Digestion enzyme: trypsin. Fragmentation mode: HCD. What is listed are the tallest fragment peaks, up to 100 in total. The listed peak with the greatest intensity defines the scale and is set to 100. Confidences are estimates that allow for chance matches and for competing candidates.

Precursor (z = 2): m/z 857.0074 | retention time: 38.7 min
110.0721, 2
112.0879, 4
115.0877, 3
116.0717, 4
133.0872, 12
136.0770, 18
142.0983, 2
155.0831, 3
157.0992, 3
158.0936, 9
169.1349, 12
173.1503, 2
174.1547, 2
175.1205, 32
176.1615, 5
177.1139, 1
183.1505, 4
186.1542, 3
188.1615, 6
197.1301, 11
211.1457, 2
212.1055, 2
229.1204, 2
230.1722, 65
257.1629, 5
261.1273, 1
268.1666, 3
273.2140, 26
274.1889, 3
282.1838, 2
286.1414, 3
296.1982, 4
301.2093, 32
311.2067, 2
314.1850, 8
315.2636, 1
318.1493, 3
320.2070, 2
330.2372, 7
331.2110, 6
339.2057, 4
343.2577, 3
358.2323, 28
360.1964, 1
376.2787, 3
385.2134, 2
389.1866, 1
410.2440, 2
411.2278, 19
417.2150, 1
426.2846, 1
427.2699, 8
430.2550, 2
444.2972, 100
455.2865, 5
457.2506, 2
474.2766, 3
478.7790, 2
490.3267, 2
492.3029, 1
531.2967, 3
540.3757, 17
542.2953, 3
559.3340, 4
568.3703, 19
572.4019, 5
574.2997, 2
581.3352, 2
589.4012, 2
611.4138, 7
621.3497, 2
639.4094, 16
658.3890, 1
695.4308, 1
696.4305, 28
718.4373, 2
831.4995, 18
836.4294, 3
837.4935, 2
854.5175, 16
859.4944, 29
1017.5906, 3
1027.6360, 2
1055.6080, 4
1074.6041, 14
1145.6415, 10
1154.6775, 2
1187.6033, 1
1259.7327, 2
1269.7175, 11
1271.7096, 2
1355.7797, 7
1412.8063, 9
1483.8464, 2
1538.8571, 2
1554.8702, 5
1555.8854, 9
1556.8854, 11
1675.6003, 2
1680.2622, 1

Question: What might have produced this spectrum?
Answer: (+229.16)-AGPLAGYPVVDLGVR [almost certain]

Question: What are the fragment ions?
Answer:
- imm(R-NH3), 112.0879
- imm(Y), 136.0770
- int(GP), 155.0831
- int(GV), 157.0992
- y1-NH3, 158.0936
- int(PV-CO), 169.1349
- y1, 175.1205
- int(PL-CO), 183.1505
- int(PV), 197.1301
- int(PL), 211.1457
- int(DL), 229.1204
- cleaved tag, 230.1722
- y2-NH3, 257.1629
- int(YP), 261.1273
- int(GPL), 268.1666
- a1, 273.2140
- y2, 274.1889
- int(PLA), 282.1838
- int(DLG), 286.1414
- int(PVV), 296.1982
- b1, 301.2093
- y3-NH3, 314.1850
- int(GYP), 318.1493
- a2, 330.2372
- y3, 331.2110
- int(GPLA), 339.2057
- b2, 358.2323
- int(YPV), 360.1964
- int(VDLG), 385.2134
- int(AGYP), 389.1866
- int(PVVD), 411.2278
- int(GYPV), 417.2150
- y4-H2O, 426.2846
- y4-NH3, 427.2699
- y4, 444.2972
- b3, 455.2865
- a4, 540.3757
- y5-NH3, 542.2953
- b4, 568.3703
- int(PVVDLG), 581.3352
- a5, 611.4138
- y12-NH3++, 621.3497
- b5, 639.4094
- y6, 658.3890
- b6, 696.4305
- a7, 831.4995
- y8-NH3, 837.4935
- y8, 854.5175
- b7, 859.4944
- y9, 1017.5906
- b9, 1055.6080
- y10, 1074.6041
- y11, 1145.6415
- b10, 1154.6775
- b11, 1269.7175
- y13, 1355.7797
- y14, 1412.8063

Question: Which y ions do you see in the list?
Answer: y1, y2, y3, y4, y6, y8, y9, y10, y11, y13 and y14.

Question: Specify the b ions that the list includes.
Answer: b1, b2, b3, b4, b5, b6, b7, b9, b10 and b11.

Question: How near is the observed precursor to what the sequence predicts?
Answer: The theoretical value, m/z 856.9985, yields a relative error of +10.4 ppm.

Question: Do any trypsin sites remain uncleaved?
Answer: No, none.